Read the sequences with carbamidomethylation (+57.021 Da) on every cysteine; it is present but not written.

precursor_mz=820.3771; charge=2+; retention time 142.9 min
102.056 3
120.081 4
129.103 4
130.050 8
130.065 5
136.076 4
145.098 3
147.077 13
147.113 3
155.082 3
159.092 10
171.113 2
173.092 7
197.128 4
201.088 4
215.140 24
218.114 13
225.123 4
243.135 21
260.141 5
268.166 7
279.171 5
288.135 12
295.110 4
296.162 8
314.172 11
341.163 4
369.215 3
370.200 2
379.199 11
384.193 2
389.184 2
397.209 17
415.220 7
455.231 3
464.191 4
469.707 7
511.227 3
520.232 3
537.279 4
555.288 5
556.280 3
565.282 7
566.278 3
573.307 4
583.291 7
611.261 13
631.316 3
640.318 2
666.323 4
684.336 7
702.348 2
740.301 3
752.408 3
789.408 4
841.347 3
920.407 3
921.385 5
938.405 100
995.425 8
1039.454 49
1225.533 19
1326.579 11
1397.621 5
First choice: ELATWTPTEFREC (firm, 99%)
PTMs: only the fixed ones
Formula: C72H106N18O24S
Calculated mass: 1638.7348 Da
Precursor mass error: +2.9 ppm
Matched intensity: 71%
Source protein: Protein S100-A3 (S100A3, P33764)
Protein positions: 41-53
Measured neutral mass: 1638.740 Da
Order taken from the database: E1-L2, R11-C13
Explained peaks:
938.405  y7
1039.454  y8
215.140  a2
243.135  b2
1225.533  y9
397.209  b4-18
611.261  y4
288.135  int. TW
314.172  b3
1326.579  y10
159.092  imm W
296.162  b3-18
415.220  b4
583.291  b5-18
684.336  b6-18
173.092  int. AT
469.707  y7^2
1397.621  y11
260.141  int. TW-28
921.385  y7-17
225.123  b2-18
120.081  imm F
464.191  y3
145.098  int. AT-28
841.347  y6
155.082  int. AT-18
511.227  y8-18^2
740.301  y5
520.232  y8^2
102.056  a1
702.348  b6
389.184  int. TWT

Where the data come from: Sample species: Homo sapiens. The fragmentation method was HCD.